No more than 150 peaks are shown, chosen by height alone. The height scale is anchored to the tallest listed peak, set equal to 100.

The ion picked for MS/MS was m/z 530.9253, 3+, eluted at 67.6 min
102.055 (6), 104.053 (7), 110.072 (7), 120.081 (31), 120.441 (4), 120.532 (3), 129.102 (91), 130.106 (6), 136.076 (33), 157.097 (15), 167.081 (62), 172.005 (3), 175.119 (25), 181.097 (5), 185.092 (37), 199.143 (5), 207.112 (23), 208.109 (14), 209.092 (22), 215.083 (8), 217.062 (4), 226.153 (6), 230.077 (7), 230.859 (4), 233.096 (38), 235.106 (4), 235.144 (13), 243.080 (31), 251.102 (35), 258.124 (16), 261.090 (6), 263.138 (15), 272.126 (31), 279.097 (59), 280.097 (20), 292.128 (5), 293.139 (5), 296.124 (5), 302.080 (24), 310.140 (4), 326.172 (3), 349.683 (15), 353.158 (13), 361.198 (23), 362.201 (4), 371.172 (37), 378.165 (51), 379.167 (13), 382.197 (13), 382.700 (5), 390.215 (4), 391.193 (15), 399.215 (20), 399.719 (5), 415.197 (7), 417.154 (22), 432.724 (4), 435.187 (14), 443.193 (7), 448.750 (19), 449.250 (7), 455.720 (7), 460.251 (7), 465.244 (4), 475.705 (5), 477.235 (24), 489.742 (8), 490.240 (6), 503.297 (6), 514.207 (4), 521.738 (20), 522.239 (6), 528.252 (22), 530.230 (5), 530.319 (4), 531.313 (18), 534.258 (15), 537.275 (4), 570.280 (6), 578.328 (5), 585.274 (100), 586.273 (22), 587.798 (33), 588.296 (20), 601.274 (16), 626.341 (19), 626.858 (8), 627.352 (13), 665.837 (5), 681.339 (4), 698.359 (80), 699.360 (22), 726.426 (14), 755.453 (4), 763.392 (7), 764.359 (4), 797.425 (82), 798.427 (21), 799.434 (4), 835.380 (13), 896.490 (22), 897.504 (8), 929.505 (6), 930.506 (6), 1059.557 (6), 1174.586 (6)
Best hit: EMGVDYVVIGHSER
How sure: firm
Modifications: none
Backbone bonds with an ion: 10 of 13
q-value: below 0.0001
Protein: Triosephosphate isomerase (tpiA, A0A3S6QSM0)
Observed mass: 1589.754 Da
Residues the ladder does not order: E1-M2, G3-V4, S12-E13
Identified fragments:
- 102.055: a1
- 104.053: imm M
- 110.072: imm H
- 136.076: imm Y
- 175.119: y1
- 233.096: a2
- 243.080: b2-H2O
- 261.090: b2
- 272.126: int(GVD)
- 293.139: y5++
- 349.683: y6++
- 378.165: int(VDY)
- 379.167: int(VDY) isotope
- 390.215: y7-H2O++
- 391.193: y3
- 399.215: y7++
- 399.719: y7++ isotope
- 435.187: int(GVDY)
- 448.750: y8++
- 449.250: y8++ isotope
- 477.235: int(VDYV)
- 528.252: y4
- 585.274: y5
- 586.273: y5 isotope
- 587.798: y10++
- 588.296: y10++ isotope
- 665.837: y12++
- 681.339: y6-NH3
- 698.359: y6
- 699.360: y6 isotope
- 797.425: y7
- 798.427: y7 isotope
- 799.434: y7 2nd isotope
- 896.490: y8
- 1059.557: y9
- 1174.586: y10

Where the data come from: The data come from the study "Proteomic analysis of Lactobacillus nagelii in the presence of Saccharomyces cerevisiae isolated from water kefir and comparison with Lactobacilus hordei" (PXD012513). Conditions of this sample: organism: Liquorilactobacillus hordei; strain: TMW 1.1822; material: whole culture cells; treatment: none (single culture); time: 10 hour; medium: water kefir medium. Cleaved with trypsin. Peptides were fragmented with HCD and the spectra were recorded on Q Exactive HF.